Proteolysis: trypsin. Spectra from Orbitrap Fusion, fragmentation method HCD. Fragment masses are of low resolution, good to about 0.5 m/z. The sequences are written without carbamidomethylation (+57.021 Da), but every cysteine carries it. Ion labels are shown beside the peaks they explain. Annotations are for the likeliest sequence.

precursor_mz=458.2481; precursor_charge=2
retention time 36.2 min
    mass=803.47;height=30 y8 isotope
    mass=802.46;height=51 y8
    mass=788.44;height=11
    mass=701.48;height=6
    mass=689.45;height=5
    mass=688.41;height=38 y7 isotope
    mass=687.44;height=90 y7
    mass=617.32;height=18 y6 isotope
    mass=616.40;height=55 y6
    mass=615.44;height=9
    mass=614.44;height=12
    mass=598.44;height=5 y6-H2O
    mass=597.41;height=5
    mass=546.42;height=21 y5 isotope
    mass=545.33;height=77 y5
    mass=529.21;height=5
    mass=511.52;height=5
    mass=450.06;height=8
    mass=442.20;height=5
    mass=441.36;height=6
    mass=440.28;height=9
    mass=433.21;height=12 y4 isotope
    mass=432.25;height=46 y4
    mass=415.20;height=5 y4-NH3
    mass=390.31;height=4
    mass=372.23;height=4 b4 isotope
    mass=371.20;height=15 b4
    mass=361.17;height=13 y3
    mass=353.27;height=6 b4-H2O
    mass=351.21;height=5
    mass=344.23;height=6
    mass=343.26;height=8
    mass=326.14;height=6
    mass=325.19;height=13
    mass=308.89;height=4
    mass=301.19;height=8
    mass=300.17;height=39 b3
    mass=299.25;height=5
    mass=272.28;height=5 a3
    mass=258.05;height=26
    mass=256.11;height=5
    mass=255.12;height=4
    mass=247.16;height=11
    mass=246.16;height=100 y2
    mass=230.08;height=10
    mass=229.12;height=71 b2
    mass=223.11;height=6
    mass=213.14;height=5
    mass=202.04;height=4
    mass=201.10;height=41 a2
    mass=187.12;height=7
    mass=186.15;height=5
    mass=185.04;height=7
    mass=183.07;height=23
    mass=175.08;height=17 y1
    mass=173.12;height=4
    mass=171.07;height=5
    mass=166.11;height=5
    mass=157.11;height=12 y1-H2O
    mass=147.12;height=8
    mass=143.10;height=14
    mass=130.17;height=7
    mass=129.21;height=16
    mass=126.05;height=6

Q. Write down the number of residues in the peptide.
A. The peptide is 9 residues long.

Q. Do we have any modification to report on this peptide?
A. No reportable modification.

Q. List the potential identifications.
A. LDAALADAR [99%]

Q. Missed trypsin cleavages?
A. No, none.

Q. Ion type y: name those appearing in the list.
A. y1, y2, y3, y4, y5, y6, y7 and y8.

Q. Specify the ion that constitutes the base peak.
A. It is y2 at m/z 246.16: the last 2 residues (AR), charge 1+.